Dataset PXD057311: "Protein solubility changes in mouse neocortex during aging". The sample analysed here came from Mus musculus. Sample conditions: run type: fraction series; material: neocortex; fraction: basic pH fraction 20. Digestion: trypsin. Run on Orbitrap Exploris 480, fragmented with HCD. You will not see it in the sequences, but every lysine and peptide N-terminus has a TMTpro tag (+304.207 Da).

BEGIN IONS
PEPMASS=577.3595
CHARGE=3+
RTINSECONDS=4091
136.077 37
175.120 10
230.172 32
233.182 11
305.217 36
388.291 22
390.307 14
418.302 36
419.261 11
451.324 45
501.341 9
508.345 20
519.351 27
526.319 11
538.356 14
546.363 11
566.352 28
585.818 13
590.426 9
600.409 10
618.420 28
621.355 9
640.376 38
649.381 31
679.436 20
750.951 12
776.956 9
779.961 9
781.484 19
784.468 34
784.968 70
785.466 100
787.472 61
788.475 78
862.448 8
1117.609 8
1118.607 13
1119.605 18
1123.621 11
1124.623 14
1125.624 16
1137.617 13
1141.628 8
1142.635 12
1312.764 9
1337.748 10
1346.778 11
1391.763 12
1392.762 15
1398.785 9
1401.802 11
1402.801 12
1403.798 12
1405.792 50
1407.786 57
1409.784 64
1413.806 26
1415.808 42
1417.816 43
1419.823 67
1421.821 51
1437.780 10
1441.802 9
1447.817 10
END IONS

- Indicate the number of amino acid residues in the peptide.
  The peptide is 9 residues long.

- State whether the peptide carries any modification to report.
  Negative.

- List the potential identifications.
  ITVYNRLDK
Posterior probability: 99%

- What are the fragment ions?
  451.32: y1+ | 566.35: y2+ | 679.44: y3+ | 1312.76: y8+ | 418.30: b1+ | 519.35: b2+ | 618.42: b3+ | 781.48: b4+ | 526.32: b6++ | 640.38: b8++ | 501.34: b2-H2O+ | 600.41: b3-H2O+ | 390.31: a1+ | 590.43: a3+ | 136.08: imm Y | 305.22: intact tag

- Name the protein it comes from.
  Glutamyl aminopeptidase (Enpep, P16406), residues 585 to 593.

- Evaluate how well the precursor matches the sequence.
  The error is +10.6 ppm, given a calculated m/z of 577.3534.

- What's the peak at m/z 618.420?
  The ion at m/z 618.420 is b3+, corresponding to the first 3 residues (ITV), charge 1+.